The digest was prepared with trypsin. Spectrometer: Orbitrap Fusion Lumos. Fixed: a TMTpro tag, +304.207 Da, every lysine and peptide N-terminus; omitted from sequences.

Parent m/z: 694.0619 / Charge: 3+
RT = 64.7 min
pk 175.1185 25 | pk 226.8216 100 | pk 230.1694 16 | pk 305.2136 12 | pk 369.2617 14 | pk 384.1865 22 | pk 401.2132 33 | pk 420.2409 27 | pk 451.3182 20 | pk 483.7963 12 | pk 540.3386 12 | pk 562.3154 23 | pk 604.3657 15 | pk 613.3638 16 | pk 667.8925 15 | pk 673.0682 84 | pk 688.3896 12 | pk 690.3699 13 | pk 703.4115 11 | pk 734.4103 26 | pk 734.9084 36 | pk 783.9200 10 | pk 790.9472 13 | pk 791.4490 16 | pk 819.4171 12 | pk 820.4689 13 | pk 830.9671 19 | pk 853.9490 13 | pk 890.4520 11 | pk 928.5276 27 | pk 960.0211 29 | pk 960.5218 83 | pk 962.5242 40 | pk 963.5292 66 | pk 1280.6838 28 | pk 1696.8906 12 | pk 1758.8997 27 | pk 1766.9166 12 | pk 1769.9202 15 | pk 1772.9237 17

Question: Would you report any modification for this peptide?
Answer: The answer is no.

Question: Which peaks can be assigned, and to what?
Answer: y1+ at 175.1185; whole tag at 305.2136; y3-NH3+ at 384.1865; y3+ at 401.2132; b1+ at 420.2409; b3++ at 483.7963; b4++ at 540.3386; b5++ at 604.3657; y5+ at 613.3638; parent-NH3+++ at 688.3896; b7++ at 734.4103; b7++ 13C at 734.9084; b8++ at 790.9472; b8++ 13C at 791.4490; y11++ at 830.9671

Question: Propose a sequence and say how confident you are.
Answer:
1. DNKLQMELVPER - 0.99

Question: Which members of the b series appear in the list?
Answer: b1, b3, b4, b5, b7 and b8.

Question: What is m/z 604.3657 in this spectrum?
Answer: m/z 604.3657 is due to b5++, that is, the first 5 residues (DNKLQ), charge 2+.

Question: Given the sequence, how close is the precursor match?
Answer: The calculated m/z equals 694.0621; accordingly, the error equals -0.2 ppm.